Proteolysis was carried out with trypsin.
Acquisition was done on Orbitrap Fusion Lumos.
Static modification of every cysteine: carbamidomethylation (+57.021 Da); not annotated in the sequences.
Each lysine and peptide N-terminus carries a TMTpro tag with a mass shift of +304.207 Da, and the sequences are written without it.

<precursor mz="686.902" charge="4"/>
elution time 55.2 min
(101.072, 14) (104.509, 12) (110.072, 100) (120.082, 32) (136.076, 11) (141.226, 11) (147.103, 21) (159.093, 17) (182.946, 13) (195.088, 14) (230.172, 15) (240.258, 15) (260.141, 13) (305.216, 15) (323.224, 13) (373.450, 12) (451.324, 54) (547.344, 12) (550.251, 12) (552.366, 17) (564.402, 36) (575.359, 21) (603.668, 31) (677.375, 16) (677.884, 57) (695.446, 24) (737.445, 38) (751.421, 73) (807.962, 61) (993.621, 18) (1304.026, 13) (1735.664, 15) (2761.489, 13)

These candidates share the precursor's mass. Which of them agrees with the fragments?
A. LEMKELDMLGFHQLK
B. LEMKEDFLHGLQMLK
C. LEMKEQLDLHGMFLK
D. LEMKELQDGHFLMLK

The answer is B.

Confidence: 99%
Identified fragments:
imm(Q)	101.072
imm(H)	110.072
imm(F)	120.082
internal-HG	195.088
cleaved tag	305.216
y(1)+	451.324
b(2)+	547.344
y(2)+	564.402
b(10)+++	603.668
b(6)++	677.884
y(3)+	695.446
b(7)++	751.421
b(8)++	807.962
y(6)+	993.621